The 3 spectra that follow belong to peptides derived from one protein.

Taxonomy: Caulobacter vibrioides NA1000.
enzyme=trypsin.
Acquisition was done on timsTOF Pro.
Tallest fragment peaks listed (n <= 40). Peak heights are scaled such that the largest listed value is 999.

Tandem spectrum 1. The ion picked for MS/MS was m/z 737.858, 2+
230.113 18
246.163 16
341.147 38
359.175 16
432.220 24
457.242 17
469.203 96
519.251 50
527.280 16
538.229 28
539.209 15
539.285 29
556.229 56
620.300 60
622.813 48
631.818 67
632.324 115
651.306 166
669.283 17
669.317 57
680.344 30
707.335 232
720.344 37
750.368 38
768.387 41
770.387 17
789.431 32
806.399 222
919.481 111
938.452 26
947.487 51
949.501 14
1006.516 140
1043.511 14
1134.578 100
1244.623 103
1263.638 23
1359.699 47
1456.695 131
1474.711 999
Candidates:
1) DPQQSIVSTSGEAR, probability 0.99
Interpreted peaks:
* 341.147 = b3
* 432.220 = y4
* 457.242 = internal QQSI
* 469.203 = b4
* 519.251 = y5
* 538.229 = b5-18
* 539.209 = b5-17
* 556.229 = b5
* 620.300 = y6
* 622.813 = y12-18^2
* 631.818 = y12^2
* 651.306 = b6-18
* 669.317 = b6
* 680.344 = y13^2
* 707.335 = y7
* 750.368 = b7-18
* 768.387 = b7
* 806.399 = y8
* 919.481 = y9
* 938.452 = b9-18
* 1006.516 = y10
* 1043.511 = b10
* 1134.578 = y11
* 1244.623 = y12-18
* 1359.699 = y13
* 1474.711 = parent

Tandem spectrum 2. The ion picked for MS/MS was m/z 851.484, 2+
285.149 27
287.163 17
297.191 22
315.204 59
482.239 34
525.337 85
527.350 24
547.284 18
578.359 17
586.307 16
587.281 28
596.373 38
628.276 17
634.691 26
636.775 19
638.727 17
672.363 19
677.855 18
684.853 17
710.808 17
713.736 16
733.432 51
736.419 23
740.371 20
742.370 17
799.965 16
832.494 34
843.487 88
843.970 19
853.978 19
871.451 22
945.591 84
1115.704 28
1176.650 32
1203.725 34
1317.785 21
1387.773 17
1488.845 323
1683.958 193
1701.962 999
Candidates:
1) NVATNSGLIVHAPLPAK, probability 0.99
Interpreted peaks:
* 297.191 = y3-18
* 315.204 = y3
* 482.239 = b5-18
* 525.337 = y5
* 587.281 = b6
* 596.373 = y6
* 733.432 = y7
* 736.419 = y15-17^2
* 740.371 = b8-17
* 832.494 = y8
* 945.591 = y9
* 1115.704 = y11
* 1387.773 = b14
* 1488.845 = y15
* 1701.962 = parent

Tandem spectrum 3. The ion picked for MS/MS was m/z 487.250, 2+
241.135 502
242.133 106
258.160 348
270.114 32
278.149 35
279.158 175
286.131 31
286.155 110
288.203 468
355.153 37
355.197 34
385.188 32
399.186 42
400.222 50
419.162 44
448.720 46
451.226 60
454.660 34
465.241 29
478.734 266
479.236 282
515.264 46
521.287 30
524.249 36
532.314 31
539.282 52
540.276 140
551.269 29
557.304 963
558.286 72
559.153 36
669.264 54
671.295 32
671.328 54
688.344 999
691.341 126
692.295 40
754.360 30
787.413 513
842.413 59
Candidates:
1) WVMPGDLR, probability 0.95
Interpreted peaks:
* 258.160 = a2
* 279.158 = y5^2
* 286.155 = b2
* 288.203 = y2
* 385.188 = internal VMPG
* 399.186 = b3-18
* 478.734 = parent-17^2
* 479.236 = parent-17^2+i
* 540.276 = y5-17
* 557.304 = y5
* 688.344 = y6
* 787.413 = y7

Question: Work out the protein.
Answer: TonB-dependent receptor (CCNA_00700, A0A0H3C632).

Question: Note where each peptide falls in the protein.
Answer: NVATNSGLIVHAPLPAK (230-246), DPQQSIVSTSGEAR (284-297), WVMPGDLR (460-467).

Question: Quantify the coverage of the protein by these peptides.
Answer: Covered residues: 39/641 (6%).